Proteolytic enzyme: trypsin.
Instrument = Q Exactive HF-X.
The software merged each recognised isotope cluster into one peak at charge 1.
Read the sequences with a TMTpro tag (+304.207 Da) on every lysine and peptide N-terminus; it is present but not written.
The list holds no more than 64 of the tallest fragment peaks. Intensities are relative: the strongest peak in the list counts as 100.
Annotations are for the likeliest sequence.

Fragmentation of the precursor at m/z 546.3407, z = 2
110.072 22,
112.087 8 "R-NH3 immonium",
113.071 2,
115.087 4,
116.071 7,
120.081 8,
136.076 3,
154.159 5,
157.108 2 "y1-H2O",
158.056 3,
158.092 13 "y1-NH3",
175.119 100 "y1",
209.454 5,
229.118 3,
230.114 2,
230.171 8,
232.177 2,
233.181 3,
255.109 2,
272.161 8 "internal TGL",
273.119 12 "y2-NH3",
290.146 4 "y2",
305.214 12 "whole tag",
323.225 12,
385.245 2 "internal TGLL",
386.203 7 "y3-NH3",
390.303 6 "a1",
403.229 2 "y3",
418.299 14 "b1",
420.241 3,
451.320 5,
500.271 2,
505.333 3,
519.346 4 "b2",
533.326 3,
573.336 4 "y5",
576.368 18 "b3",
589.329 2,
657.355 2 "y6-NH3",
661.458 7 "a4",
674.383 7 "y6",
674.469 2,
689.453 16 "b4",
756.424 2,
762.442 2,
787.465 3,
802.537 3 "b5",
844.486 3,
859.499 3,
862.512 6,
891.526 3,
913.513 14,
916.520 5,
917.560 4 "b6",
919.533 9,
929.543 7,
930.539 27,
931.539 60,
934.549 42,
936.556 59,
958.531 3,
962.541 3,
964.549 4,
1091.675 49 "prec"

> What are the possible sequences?
LTGLLDR, 0.85; alternatively ITGLLDR, 0.10

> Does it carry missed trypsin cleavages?
Missed sites: 0.

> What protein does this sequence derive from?
Alpha-protein kinase 3 (ALPK3, Q96L96), residues 1040 to 1046 (not unique: other genes encoding it, 1).